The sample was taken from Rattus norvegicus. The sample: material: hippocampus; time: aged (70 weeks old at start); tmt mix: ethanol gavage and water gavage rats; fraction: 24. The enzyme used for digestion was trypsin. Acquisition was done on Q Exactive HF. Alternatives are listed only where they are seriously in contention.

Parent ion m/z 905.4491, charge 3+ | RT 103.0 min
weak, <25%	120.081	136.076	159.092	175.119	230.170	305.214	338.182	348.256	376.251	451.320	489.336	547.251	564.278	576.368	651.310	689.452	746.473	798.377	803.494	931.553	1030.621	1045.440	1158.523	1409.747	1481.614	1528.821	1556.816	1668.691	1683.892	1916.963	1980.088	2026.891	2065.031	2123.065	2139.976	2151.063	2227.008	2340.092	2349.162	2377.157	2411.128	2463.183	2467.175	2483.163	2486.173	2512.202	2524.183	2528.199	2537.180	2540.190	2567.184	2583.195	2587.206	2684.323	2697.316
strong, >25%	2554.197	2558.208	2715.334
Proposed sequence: none found
Observed mass: 2713.325 Da